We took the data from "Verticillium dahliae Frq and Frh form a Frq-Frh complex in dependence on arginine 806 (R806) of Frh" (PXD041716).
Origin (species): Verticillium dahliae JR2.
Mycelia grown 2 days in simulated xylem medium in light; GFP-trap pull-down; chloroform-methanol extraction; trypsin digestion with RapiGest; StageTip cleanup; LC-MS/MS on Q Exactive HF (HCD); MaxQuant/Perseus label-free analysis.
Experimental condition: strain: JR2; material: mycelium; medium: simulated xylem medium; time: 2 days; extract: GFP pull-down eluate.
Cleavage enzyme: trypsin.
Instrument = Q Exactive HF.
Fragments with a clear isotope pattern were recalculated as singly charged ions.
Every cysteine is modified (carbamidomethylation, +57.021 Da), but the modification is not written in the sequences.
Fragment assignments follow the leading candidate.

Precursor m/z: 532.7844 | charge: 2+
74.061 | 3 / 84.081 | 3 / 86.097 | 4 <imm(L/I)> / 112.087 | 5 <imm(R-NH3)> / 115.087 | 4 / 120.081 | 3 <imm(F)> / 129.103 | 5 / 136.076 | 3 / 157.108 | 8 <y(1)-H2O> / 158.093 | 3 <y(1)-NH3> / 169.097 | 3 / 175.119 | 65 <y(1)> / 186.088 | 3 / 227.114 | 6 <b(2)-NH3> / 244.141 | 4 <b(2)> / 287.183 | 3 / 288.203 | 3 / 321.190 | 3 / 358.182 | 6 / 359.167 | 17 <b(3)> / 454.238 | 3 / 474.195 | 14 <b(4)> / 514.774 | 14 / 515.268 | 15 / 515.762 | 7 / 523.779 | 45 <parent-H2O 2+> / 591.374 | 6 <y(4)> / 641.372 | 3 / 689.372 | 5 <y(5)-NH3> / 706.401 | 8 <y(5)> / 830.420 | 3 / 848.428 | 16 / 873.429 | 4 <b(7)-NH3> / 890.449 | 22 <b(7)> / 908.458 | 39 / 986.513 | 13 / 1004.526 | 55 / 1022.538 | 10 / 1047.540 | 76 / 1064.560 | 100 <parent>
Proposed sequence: SRDDFLRR (0.98)
Mods: none; Formula: C44H73N17O14; Theoretical neutral mass: 1063.5523 Da; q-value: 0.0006; Measured neutral mass: 1063.554 Da